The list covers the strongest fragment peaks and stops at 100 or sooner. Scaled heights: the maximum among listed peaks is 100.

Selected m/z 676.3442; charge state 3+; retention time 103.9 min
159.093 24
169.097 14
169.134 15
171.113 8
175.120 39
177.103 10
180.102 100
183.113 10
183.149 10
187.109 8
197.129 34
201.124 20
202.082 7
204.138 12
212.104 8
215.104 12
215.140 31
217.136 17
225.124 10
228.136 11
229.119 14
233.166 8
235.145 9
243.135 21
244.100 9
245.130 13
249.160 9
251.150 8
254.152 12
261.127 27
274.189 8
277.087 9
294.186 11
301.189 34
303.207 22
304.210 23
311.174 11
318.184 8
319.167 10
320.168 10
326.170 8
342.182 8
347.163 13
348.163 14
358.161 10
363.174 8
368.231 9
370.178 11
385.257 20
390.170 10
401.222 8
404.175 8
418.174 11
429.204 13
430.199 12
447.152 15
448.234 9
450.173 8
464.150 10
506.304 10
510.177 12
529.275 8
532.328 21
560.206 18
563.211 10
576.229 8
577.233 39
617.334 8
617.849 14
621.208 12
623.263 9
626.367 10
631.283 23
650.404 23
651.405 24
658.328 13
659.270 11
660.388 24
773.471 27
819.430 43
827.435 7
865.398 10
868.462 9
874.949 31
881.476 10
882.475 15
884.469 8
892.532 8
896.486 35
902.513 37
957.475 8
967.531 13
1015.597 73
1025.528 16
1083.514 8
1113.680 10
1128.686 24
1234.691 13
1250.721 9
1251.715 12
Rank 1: LM[+15.9949]EPC[+57.0215]DHILEIQFPLR
Confidence: 0.99
Elemental formula: C90H143N23O26S2 | Explained intensity: 29% | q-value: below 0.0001 | Observed mass: 2026.011 Da | Stretches of unproven order: P4-H7, P14-L15
Annotated peaks: 175.120 [y1+], 197.129 [b2-CH4SO+], 261.127 [b2+], 326.170 [b3-CH4SO+], 368.231 [y3-NH3+], 385.257 [y3+], 390.170 [b3+], 450.173 [b7++], 510.177 [int PC[+57.0215]DH], 532.328 [y4+], 623.263 [int PC[+57.0215]DHI], 660.388 [y5+], 773.471 [y6+], 819.430 [y13++], 874.949 [y14-H2O++], 902.513 [y7+], 957.475 [y15++], 1015.597 [y8+], 1128.686 [y9+]

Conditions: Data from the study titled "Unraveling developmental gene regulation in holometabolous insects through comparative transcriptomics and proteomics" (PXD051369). Biological source: Bombyx mori. The sample: material: whole animal; time: pupa, day 3 post-pupation; stage: pupa. The peptides result from digestion with trypsin. Fragmentation was carried out by HCD, with Orbitrap Exploris 480 as the instrument.